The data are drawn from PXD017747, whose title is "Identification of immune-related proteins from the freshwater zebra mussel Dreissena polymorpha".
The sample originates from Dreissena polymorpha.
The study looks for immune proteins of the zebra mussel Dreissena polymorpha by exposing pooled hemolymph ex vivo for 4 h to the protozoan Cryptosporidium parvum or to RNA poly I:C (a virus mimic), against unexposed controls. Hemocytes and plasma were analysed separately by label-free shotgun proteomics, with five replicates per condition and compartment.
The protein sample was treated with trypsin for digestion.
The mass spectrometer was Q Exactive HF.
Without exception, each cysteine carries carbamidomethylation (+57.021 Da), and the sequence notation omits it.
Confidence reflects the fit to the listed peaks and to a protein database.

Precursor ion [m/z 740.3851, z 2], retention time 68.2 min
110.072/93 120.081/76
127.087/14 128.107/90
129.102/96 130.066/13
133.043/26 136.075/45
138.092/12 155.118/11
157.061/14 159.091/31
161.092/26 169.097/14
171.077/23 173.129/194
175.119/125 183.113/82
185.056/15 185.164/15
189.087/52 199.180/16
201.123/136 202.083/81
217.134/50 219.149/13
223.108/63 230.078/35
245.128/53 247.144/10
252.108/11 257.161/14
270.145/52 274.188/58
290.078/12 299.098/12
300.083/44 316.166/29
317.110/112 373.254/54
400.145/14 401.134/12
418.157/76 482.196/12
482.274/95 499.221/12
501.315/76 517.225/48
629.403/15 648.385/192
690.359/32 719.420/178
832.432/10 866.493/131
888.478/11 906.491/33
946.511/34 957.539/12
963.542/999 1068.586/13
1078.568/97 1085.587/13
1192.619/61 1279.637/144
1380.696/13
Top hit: VTSNDPFAFQVVR (99%)
Modifications: none
Molecular formula: C67H102N18O20
Calculated mass: 1478.7518 Da
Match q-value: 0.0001
Organism: Dreissena polymorpha
Interpreted peaks: 120.081 imm. F, 161.092 internal-TS-28, 171.077 internal-TS-18, 173.129 a2, 175.119 y1, 183.113 b2-18, 189.087 internal-TS, 201.123 b2, 202.083 internal-SN, 217.134 internal-PF-28, 230.078 internal-ND, 245.128 internal-PF, 257.161 y2-17, 270.145 b3-18, 274.188 y2, 299.098 internal-SND-18, 316.166 internal-PFA, 317.110 internal-SND, 373.254 y3, 418.157 internal-TSND, 482.274 y8^2, 499.221 b5-18, 501.315 y4, 517.225 b5, 648.385 y5, 690.359 internal-PFAFQV, 719.420 y6, 866.493 y7, 946.511 y8-17, 963.542 y8, 1078.568 y9, 1192.619 y10, 1279.637 y11, 1380.696 y12